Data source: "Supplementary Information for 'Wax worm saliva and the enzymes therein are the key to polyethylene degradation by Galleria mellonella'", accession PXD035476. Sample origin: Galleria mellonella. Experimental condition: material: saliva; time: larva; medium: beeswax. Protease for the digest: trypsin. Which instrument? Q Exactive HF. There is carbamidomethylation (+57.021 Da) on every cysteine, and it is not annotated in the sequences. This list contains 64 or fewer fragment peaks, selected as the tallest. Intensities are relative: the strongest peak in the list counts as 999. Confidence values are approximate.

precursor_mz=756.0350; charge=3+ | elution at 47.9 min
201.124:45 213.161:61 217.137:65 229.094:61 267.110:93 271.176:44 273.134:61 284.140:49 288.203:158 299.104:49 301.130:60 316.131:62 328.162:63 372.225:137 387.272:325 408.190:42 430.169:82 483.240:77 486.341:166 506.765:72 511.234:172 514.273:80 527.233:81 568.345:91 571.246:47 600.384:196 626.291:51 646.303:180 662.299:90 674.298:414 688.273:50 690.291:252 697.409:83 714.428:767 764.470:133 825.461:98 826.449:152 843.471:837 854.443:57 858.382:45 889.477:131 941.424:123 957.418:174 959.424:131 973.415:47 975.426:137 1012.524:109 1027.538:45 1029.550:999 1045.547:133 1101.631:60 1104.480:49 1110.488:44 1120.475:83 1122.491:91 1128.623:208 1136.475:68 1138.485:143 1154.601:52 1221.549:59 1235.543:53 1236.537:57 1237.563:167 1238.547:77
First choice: M[Oxidation]LEHYPSTYVWENNVVIR - 0.85
Elemental formula: C103H152N26O30S
Error: -2.5 ppm
Matched intensity: 65%
Backbone bonds with an ion: 11 of 17
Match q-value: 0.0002
Taxon: Galleria mellonella
Neutral mass: 2265.083 Da
Order not fixed by the main ion series: M1-H4, P6-T8, I17-R18
Explained peaks:
201.124 45 none
213.161 61 int. VI
217.137 65 none
229.094 61 int. NN
267.110 93 int. EH
271.176 44 y2-NH3+
273.134 61 int. HY-CO
284.140 49 none
288.203 158 y2+
299.104 49 none
301.130 60 int. HY
316.131 62 int. WE
328.162 63 int. NNV
372.225 137 none
387.272 325 y3+
408.190 42 none
430.169 82 none
483.240 77 none
486.341 166 y4+
506.765 72 y8-NH3++
511.234 172 none
514.273 80 none
527.233 81 b4+
568.345 91 none
571.246 47 none
600.384 196 y5+
626.291 51 b5-CH4SO+
646.303 180 none
662.299 90 a5+
674.298 414 none
688.273 50 none
690.291 252 b5+
697.409 83 none
714.428 767 y6+
764.470 133 none
825.461 98 y7-H2O+
826.449 152 y7-NH3+
843.471 837 y7+
854.443 57 none
858.382 45 none
889.477 131 none
941.424 123 none
957.418 174 b8-H2O+
959.424 131 none
973.415 47 none
975.426 137 b8+
1012.524 109 y8-NH3+
1027.538 45 none
1029.550 999 y8+
1045.547 133 none
1101.631 60 none
1104.480 49 none
1110.488 44 a9+
1120.475 83 b9-H2O+
1122.491 91 none
1128.623 208 y9+
1136.475 68 none
1138.485 143 b9+
1154.601 52 none
1221.549 59 none
1235.543 53 none
1236.537 57 none
1237.563 167 b10+
1238.547 77 none